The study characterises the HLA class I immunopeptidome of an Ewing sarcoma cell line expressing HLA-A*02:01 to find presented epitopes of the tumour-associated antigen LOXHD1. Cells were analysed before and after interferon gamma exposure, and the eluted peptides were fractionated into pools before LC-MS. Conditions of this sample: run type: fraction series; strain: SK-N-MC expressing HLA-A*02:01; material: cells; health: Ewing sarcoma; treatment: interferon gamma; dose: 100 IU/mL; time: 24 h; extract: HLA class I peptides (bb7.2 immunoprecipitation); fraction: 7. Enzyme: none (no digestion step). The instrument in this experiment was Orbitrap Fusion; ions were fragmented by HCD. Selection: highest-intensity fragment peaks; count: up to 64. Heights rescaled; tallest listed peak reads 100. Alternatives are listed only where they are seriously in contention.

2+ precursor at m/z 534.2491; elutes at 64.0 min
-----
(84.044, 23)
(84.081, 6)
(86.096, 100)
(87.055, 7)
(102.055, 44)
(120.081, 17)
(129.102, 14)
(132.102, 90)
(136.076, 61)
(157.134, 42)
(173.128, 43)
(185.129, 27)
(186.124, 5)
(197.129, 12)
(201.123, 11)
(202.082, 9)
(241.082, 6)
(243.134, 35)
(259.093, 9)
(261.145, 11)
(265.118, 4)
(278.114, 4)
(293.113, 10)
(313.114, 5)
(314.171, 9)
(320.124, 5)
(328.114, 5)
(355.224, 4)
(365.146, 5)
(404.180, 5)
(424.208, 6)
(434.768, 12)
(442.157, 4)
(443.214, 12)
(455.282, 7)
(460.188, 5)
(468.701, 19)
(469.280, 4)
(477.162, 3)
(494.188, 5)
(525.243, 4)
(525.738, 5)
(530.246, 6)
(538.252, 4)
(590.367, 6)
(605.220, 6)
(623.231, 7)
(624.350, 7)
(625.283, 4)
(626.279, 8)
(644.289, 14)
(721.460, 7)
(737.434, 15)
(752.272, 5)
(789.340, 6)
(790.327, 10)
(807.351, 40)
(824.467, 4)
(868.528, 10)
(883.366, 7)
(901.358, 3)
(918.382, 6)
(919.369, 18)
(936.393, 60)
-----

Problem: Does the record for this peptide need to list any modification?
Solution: No, none to report.

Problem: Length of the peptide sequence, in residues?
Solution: Residues: 9.

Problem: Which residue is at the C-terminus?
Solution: Leucine or isoleucine, i.e. L/I.

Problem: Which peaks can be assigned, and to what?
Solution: imm E-H2O = 84.04, imm L/I = 86.10, imm N = 87.06, imm E = 102.06, y1 = 132.10, imm Y = 136.08, a2 = 157.13, b2 = 185.13, int(SN) = 202.08, int(EE-H2O) = 241.08, y2-H2O = 243.13, int(EE) = 259.09, y2 = 261.15, int(YE-CO) = 265.12, int(NY) = 278.11, int(YE) = 293.11, b3 = 314.17, int(SNY) = 365.15, y3 = 424.21, b4 = 443.21, int(ESNY) = 494.19, precursor-H2O^2+ = 525.24, precursor-NH3^2+ = 525.74, b5 = 530.25, y4 = 538.25, y5 = 625.28, b6-H2O = 626.28, b6 = 644.29, b7-H2O = 789.34, b7-NH3 = 790.33, b7 = 807.35, y7 = 883.37, b8-H2O = 918.38, b8-NH3 = 919.37, b8 = 936.39

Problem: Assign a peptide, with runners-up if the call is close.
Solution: ALEESNYEL
Posterior probability: 99%

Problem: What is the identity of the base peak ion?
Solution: The peak at m/z 86.096 is assigned to imm L/I, which represents the immonium ion of leucine or isoleucine.